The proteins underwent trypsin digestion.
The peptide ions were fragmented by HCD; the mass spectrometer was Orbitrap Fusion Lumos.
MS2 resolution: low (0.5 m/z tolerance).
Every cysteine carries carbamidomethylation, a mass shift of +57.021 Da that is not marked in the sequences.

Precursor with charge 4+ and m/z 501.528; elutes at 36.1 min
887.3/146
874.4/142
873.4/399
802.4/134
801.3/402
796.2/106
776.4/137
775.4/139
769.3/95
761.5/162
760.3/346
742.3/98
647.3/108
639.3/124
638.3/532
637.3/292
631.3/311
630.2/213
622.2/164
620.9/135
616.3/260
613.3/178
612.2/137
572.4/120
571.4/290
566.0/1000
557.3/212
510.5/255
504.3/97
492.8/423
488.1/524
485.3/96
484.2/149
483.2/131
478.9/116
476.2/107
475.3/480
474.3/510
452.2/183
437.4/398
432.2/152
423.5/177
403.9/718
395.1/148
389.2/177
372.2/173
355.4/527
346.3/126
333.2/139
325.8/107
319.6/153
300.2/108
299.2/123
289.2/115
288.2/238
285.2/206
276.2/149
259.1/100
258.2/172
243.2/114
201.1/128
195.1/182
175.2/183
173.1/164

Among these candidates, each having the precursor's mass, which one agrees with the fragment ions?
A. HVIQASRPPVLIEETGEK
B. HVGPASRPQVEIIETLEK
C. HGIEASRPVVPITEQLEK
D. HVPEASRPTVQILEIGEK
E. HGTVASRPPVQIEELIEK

E, peptide HGTVASRPPVQIEELIEK.

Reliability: 99%
What each peak is: b2 or y3^2 = 195.1, y2 = 276.2, b7^2 = 355.4, y3 = 389.2, b4 = 395.1, b8^2 = 403.9, y7^2 = 437.4, b9^2 = 452.2, b10-18^2 = 492.8, b11^2 = 566.0, y5-18 or b12-18^2 = 613.3, y5 = 631.3, y6-18 or b14-18^2 = 742.3, y6 = 760.3, y13^2 = 769.3, y7 = 873.4, y7 13C = 874.4